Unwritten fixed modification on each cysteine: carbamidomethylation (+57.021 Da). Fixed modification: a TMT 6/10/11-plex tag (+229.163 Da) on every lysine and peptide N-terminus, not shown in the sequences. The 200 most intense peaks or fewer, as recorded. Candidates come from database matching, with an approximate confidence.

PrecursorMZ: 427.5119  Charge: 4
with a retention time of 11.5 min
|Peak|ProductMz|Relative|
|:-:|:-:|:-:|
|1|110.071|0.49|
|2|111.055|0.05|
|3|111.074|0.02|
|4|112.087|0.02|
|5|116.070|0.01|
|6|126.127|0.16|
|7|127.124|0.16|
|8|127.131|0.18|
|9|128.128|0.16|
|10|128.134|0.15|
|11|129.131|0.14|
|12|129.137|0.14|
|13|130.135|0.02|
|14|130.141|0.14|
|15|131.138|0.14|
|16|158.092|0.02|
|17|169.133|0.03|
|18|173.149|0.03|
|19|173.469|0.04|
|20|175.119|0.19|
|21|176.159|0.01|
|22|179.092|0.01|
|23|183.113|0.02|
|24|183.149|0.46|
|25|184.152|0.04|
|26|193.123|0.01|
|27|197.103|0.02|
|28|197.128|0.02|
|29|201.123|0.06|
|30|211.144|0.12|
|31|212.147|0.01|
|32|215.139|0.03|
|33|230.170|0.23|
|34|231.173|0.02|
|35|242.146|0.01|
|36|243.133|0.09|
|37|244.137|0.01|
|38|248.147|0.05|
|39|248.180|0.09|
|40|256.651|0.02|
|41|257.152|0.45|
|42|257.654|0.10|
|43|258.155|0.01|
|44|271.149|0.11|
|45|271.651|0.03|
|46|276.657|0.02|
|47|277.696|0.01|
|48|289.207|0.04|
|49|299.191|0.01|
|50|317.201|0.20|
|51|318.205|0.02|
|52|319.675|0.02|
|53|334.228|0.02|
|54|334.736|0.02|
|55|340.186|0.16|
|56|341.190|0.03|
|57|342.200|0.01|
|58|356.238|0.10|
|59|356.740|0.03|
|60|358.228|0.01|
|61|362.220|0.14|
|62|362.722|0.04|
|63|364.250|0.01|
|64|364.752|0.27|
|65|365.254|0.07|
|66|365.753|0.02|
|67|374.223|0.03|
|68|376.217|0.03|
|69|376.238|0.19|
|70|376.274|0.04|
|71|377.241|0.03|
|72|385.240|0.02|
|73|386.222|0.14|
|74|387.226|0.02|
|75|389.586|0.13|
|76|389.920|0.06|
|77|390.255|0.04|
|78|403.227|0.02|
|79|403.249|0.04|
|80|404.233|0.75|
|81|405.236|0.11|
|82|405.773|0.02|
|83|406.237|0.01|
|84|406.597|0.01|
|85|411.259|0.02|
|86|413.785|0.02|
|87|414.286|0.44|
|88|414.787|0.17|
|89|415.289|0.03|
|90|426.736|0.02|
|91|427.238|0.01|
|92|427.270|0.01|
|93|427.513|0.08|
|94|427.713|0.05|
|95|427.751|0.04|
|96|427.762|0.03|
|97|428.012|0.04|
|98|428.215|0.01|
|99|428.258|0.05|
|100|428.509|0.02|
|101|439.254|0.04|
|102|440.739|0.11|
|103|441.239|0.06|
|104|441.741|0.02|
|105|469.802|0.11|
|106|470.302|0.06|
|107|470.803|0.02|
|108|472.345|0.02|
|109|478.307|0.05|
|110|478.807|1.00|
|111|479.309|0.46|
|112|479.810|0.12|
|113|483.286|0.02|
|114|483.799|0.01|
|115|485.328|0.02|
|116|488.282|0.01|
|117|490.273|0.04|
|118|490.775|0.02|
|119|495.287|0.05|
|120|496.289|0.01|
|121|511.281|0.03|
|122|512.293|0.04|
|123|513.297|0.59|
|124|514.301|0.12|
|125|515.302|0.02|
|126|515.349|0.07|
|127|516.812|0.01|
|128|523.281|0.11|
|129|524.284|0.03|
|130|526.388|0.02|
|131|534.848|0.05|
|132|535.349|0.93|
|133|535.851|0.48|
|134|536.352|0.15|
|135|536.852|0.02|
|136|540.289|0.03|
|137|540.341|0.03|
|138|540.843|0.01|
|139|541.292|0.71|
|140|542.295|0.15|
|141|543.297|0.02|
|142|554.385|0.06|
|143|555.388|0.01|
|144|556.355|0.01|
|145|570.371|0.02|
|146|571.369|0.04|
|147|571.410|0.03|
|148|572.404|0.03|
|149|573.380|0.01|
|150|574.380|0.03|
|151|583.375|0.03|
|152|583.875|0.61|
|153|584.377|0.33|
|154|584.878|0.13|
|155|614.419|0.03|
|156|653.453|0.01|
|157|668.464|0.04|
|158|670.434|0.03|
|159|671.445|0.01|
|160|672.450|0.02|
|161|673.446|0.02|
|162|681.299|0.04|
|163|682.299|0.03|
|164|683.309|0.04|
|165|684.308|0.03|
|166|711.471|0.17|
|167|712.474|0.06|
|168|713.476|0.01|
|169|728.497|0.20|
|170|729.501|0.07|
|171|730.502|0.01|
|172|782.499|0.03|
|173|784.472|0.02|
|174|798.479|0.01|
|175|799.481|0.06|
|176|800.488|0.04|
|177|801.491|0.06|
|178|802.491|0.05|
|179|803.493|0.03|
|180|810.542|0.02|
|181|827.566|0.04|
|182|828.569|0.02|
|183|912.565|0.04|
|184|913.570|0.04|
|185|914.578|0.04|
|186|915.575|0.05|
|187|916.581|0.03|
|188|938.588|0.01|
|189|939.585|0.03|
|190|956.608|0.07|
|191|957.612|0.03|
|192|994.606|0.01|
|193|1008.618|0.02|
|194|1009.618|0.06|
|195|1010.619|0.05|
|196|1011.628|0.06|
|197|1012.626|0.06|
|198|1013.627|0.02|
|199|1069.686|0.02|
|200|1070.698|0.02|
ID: SSHPIEVPVKR
ID confidence: confident
Molecular formula: C71[13C]8H133N19[15N]2O20
Error: -3.5 ppm
Share of listed intensity explained: 81%
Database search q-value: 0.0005
Taxon: Chaetomium thermophilum
Stretches of unproven order: P8-K10
Peaks accounted for: 110.071 [imm H], 111.074 [imm H 13C], 112.087 [imm R-NH3], 126.127 [tag reporter], 127.124 [tag reporter], 127.131 [tag reporter], 128.128 [tag reporter], 128.134 [tag reporter], 129.131 [tag reporter], 129.137 [tag reporter], 130.135 [tag reporter], 130.141 [tag reporter], 131.138 [tag reporter], 158.092 [y1-NH3], 169.133 [internal VP-CO], 175.119 [y1], 183.149 [internal PI-CO], 184.152 [internal PI-CO 13C], 197.128 [internal VP], 211.144 [internal PI], 212.147 [internal PI 13C], 215.139 [internal IE-CO], 230.170 [whole tag], 231.173 [whole tag 13C], 243.133 [internal IE], 244.137 [internal IE 13C], 271.149 [b3++], 271.651 [b3++ 13C], 289.207 [a1], 317.201 [b1], 318.205 [b1 13C], 319.675 [b4++], 340.186 [internal PIE], 341.190 [internal PIE 13C], 342.200 [internal IEV], 356.238 [y4-NH3++], 356.740 [y4-NH3++ 13C], 364.752 [y4++], 365.254 [y4++ 13C], 365.753 [y4++ 13C2], 376.217 [b5++], 376.238 [a2], 377.241 [a2 13C], 386.222 [b2-H2O], 387.226 [b2-H2O 13C], 389.586 [y8+++], 389.920 [y8+++ 13C], 390.255 [y8+++ 13C2], 404.233 [b2], 405.236 [b2 13C], 405.773 [y5-NH3++], 406.237 [b2 13C2], 414.286 [y5++], 414.787 [y5++ 13C], 415.289 [y5++ 13C2], 427.513 [prec++++], 427.762 [prec++++ 13C], 428.012 [prec++++ 13C2], 439.254 [internal PIEV], 440.739 [b6++], 441.239 [b6++ 13C], 441.741 [b6++ 13C2], 469.802 [y6-H2O++], 470.302 [y6-H2O++ 13C], 470.803 [y6-H2O++ 13C2], 478.807 [y6++], 479.309 [y6++ 13C], 479.810 [y6++ 13C2], 490.273 [b7++], 490.775 [b7++ 13C], 513.297 [a3], 514.301 [a3 13C], 515.302 [a3 13C2], 515.349 [y2-NH3], 523.281 [b3-H2O], 524.284 [b3-H2O 13C], 535.349 [y7++], 535.851 [y7++ 13C], 536.352 [y7++ 13C2], 536.852 [y7++ 13C3], 541.292 [b3], 542.295 [b3 13C], 543.297 [b3 13C2], 554.385 [internal PVK], 555.388 [internal PVK 13C], 583.875 [y8++], 584.377 [y8++ 13C], 584.878 [y8++ 13C2], 614.419 [y3-NH3], 653.453 [internal VPVK], 711.471 [y4-NH3], 712.474 [y4-NH3 13C], 713.476 [y4-NH3 13C2], 728.497 [y4], 729.501 [y4 13C], 730.502 [y4 13C2], 810.542 [y5-NH3], 827.566 [y5], 828.569 [y5 13C], 938.588 [y6-H2O], 939.585 [y6-NH3], 956.608 [y6], 957.612 [y6 13C], 1069.686 [y7], 1070.698 [y7 13C]

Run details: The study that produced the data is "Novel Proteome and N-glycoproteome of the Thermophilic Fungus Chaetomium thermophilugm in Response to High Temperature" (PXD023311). Sample origin: Thermochaetoides thermophila. Experimental condition: strain: CGMCC 3.17990; material: mycelium; medium: CCM medium; time: 3 days growth; temperature: 30, 50 and 55 °C mixed in one TMT set; fraction: 16. The protein sample was treated with trypsin for digestion. Data were collected with HCD fragmentation on Q Exactive Plus.